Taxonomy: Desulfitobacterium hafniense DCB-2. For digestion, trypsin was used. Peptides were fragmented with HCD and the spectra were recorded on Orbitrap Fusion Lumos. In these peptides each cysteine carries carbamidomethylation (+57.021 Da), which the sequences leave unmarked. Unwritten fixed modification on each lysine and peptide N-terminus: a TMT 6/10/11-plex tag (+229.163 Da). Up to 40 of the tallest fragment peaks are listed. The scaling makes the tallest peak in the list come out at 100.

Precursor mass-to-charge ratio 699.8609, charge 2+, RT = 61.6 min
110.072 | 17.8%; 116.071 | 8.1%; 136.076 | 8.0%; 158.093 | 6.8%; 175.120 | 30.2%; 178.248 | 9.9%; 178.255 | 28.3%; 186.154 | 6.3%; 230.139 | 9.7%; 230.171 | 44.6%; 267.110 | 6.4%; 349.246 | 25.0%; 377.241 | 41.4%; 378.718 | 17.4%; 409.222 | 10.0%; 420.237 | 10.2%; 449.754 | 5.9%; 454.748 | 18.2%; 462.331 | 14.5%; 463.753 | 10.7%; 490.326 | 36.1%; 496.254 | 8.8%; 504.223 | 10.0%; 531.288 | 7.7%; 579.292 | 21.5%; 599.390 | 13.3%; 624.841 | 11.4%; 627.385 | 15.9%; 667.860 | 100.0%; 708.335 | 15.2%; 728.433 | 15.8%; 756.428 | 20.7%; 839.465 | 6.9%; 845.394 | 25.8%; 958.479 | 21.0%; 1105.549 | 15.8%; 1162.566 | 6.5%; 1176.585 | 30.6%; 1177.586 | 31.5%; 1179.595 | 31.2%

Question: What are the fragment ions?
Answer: 175.120 y1, 409.222 y3, 496.254 y4, 377.241 b1, 490.326 b2, 627.385 b3, 756.428 b4, 378.718 b4++, 158.093 y1-NH3, 579.292 y5-CH4SO, 708.335 y6-CH4SO, 845.394 y7-CH4SO, 958.479 y8-CH4SO, 839.465 b5-CH4SO, 349.246 a1, 462.331 a2, 599.390 a3, 728.433 a4, 667.860 precursor-CH4SO++, 110.072 H immonium, 136.076 Y immonium, 230.171 tag ion

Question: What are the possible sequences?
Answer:
1. FIHEM[+15.9949]SYAR	0.99

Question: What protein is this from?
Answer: CRISPR-associated exonuclease Cas4 (Dhaf_3932, B8FSF9), residues 44 to 52.

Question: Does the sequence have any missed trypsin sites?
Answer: No site was missed.

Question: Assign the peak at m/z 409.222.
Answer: At m/z 409.222: y3, corresponding to the last 3 residues (YAR), charge 1+.

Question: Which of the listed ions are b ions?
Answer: b1, b2, b3 and b4.